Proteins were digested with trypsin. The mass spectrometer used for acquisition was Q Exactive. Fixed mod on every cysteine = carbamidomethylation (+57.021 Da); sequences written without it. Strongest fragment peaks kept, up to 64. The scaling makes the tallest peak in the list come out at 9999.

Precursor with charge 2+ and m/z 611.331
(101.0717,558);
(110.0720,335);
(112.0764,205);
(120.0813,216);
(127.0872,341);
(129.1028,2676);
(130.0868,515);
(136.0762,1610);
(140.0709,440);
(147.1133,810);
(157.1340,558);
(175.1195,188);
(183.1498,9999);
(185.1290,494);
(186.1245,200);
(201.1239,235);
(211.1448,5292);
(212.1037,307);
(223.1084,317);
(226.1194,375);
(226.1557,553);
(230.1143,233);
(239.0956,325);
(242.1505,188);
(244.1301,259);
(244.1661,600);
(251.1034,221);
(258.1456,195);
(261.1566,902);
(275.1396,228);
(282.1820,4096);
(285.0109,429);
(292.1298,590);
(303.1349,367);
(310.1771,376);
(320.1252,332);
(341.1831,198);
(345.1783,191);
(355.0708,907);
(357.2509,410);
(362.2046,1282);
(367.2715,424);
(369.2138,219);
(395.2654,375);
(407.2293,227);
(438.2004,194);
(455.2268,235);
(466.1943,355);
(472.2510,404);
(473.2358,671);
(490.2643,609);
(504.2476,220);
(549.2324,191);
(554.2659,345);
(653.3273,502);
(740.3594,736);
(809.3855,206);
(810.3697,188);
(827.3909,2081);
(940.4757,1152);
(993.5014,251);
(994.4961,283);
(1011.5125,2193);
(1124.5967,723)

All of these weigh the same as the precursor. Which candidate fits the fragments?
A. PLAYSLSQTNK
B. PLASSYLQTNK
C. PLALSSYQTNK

Candidate C. Per candidate, the matched b and y ions number 9 for A, 10 for B and 13 for C.

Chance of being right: 0.99
Matched peaks:
mz,ion
147.1133,y1
261.1566,y2
362.2046,y3
490.2643,y4
653.3273,y5
740.3594,y6
827.3909,y7
940.4757,y8
1011.5125,y9
1124.5967,y10
211.1448,b2
282.1820,b3
395.2654,b4
129.1028,y1-18
130.0868,y1-17
244.1301,y2-17
345.1783,y3-17
472.2510,y4-18
473.2358,y4-17
809.3855,y7-18
810.3697,y7-17
993.5014,y9-18
994.4961,y9-17
183.1498,a2
367.2715,a4
157.1340,int LA-28
185.1290,int LA
201.1239,int LS
212.1037,int QT-18
223.1084,int SY-28
230.1143,int QT
251.1034,int SY
292.1298,int YQ
466.1943,int SSYQ
101.0717,imm. Q
136.0762,imm. Y